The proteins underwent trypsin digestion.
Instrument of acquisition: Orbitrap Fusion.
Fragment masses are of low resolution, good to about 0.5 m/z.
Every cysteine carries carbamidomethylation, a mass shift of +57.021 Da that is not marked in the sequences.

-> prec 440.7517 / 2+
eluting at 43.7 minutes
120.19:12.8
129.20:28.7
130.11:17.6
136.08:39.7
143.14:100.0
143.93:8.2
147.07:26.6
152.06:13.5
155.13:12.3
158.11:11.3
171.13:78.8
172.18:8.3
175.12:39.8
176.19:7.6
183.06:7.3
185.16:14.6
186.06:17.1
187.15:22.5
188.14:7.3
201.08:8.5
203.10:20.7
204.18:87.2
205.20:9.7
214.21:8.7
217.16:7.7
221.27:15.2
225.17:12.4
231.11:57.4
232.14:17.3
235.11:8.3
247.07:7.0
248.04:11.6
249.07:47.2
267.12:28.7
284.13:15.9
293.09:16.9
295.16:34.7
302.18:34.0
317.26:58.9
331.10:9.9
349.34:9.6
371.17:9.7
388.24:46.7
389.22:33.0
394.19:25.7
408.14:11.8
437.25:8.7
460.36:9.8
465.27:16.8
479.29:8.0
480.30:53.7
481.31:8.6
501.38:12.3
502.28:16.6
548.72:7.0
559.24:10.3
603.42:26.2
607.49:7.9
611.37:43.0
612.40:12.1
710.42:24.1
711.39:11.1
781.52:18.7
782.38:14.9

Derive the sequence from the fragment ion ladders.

In neutral form, the 2+ precursor at m/z 440.7517 has a mass of 879.489 Da.

The y ions, taken from the C-terminus, build up from water plus a proton (19.018):
y1 147.07: +128.05 = K/Q
y2 204.18: +57.11 = G
y3 317.26: +113.08 = L/I
y4 480.30: +163.04 = Y
y5 611.37: +131.07 = M
y6 710.42: +99.05 = V
y7 781.52: +71.10 = A
Taking the last y ion from MH+ leaves 98.98 = V

The matching peptide is VAVMYLGK; 879.489 Da is its calculated mass. The ladders do not distinguish L from I or K from Q.

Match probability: 99%
Ion assignments: {"143.14": "a2", "204.18": "y2", "171.13": "b2", "317.26": "y3", "480.30": "y4", "611.37": "y5", "136.08": "immonium Y", "147.07": "y1", "710.42": "y6", "187.15": "y2-NH3", "781.52": "y7", "612.40": "y5 M+1", "711.39": "y6 M+1", "481.31": "y4 M+1"}